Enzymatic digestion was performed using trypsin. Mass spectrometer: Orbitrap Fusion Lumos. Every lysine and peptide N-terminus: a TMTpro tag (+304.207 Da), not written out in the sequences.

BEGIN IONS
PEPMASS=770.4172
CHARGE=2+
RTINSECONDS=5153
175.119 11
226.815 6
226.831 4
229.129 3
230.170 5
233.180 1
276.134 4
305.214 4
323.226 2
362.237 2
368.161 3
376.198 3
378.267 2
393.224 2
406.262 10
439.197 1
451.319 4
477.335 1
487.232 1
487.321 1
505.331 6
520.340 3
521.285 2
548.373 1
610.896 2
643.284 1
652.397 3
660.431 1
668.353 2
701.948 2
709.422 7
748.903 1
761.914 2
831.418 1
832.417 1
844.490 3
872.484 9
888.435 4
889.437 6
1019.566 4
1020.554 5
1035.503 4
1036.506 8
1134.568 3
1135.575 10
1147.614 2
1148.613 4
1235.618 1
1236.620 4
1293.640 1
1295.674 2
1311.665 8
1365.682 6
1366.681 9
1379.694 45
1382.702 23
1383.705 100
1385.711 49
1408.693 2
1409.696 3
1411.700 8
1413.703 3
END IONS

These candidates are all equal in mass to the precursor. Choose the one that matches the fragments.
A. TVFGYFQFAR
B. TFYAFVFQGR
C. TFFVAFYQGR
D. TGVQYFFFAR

A
b and y ions with a match: 14 for A, 3 for B, 3 for C and 5 for D.

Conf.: high, 99%
Fragment ions:
y1: 175.119
y3: 393.224
y4: 521.285
y5: 668.353
y6: 831.418
y7: 888.435
y8: 1035.503
y9: 1134.568
b1: 406.262
b2: 505.331
b3: 652.397
b4: 709.422
b5: 872.484
b7: 1147.614
y2-NH3: 229.129
y3-NH3: 376.198
b2-H2O: 487.321
a1: 378.267
a2: 477.335
a5: 844.490
prec-NH3++: 761.914
whole tag: 305.214
y6 isotope: 832.417